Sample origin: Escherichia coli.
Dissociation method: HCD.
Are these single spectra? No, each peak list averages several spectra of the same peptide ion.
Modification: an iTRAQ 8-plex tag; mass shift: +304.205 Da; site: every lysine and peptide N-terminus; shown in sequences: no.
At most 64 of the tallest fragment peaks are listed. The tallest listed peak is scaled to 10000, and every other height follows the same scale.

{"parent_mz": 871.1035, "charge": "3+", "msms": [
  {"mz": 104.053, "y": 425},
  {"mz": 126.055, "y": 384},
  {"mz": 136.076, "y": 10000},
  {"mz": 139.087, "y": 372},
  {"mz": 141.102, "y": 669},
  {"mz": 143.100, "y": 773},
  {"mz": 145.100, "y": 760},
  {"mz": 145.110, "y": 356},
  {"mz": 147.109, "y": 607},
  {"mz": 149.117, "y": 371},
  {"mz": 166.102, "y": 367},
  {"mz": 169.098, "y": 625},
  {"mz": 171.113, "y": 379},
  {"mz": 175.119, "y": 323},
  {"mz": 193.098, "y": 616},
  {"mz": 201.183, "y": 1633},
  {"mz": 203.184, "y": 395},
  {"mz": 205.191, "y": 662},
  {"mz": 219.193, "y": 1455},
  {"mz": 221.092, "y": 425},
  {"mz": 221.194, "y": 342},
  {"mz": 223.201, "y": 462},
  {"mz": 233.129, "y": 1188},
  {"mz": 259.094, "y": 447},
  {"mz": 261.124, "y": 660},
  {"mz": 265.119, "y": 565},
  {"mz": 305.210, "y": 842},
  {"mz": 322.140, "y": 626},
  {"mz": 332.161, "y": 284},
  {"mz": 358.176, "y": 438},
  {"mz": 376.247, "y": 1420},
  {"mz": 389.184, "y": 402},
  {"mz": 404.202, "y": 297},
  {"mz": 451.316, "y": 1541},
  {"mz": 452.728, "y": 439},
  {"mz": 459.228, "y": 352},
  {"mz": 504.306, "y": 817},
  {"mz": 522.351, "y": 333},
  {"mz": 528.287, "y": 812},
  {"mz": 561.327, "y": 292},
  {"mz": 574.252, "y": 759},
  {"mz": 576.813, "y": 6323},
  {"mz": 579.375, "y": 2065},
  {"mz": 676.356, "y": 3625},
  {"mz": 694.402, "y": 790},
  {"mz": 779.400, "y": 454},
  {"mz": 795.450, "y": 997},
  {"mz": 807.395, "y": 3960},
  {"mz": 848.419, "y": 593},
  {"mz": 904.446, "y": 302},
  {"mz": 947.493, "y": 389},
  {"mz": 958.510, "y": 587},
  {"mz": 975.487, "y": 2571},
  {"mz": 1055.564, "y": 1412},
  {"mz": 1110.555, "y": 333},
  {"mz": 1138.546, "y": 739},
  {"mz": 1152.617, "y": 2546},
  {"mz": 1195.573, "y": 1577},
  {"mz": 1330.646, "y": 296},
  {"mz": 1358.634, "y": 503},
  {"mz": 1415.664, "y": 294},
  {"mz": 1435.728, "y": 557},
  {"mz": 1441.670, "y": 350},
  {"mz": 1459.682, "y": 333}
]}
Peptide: AQGDMPAYGYTPPYTDGAK
How sure: 99%
Other possibilities: none found
Elemental formula: C103[13C]14H175N27[15N]2O36S; Theoretical neutral mass: 2610.2886 Da; Explained intensity: 82%; Backbone bonds with an ion: 18 of 18; Order not shown by the fragments: none
Identified fragments: 136.076 Y immonium, 576.813 y8++, 807.395 b5+, 676.356 b4+, 975.487 b7+, 1152.617 y8+, 579.375 y3+, 1195.573 b9+, 451.316 y1+, 376.247 b1+, 1055.564 y7+, 233.129 internal PY-CO, 795.450 y5+, 305.210 intact tag, 504.306 b2+, 528.287 y7++, 694.402 y4+, 574.252 internal PPYTD, 1138.546 b8+, 141.102 internal PA-CO, 261.124 internal PY, 322.140 internal GYT, 169.098 internal PA, 193.098 internal YG-CO, 958.510 y6+, 265.119 internal YT, 1358.634 b10+, 779.400 a5+, 358.176 internal PPY, 221.092 internal YG, 104.053 M immonium, 389.184 internal PAYG, 947.493 a7+, 459.228 internal YTPP, 1441.670 b11-H2O+, 1459.682 b11+, 522.351 y2+, 1110.555 a8+, 904.446 b6+, 1330.646 a10+, 561.327 b3+, 332.161 internal PAY